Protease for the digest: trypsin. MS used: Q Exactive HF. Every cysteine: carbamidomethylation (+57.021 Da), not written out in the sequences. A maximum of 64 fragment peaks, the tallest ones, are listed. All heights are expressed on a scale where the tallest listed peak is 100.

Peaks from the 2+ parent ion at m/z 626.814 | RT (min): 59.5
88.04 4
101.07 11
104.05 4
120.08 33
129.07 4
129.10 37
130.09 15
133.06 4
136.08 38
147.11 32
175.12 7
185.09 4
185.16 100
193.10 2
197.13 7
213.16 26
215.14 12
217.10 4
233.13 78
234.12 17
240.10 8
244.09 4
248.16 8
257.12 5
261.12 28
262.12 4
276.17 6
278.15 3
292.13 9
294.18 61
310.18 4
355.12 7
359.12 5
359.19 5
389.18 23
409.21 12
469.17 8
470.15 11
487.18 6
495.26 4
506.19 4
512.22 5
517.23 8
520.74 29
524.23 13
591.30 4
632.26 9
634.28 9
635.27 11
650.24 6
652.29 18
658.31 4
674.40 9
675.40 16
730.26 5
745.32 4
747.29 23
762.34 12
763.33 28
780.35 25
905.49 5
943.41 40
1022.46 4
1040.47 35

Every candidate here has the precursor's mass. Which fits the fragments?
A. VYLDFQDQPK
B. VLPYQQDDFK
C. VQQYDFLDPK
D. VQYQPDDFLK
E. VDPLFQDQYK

B - VLPYQQDDFK. The matched b and y ions number 1 for A, 10 for B, 4 for C, 1 for D and 2 for E.

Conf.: 0.99
Ions assigned: 88.04 imm D, 101.07 imm Q, 120.08 imm F, 129.10 y1-H2O+, 130.09 y1-NH3+, 136.08 imm Y, 147.11 y1+, 185.16 a2+, 213.16 b2+, 233.13 int. PY-CO, 244.09 int. QD, 257.12 int. QQ, 261.12 int. PY, 276.17 y2-H2O+, 292.13 int. YQ, 294.18 y2+, 359.12 int. QDD, 389.18 int. PYQ, 409.21 y3+, 487.18 int. QQDD, 506.19 int. QDDF, 512.22 y8-NH3++, 520.74 y8++, 524.23 y4+, 632.26 int. PYQQD, 634.28 y5-H2O+, 635.27 y5-NH3+, 652.29 y5+, 747.29 int. PYQQDD, 762.34 y6-H2O+, 763.33 y6-NH3+, 780.35 y6+, 943.41 y7+, 1022.46 y8-H2O+, 1040.47 y8+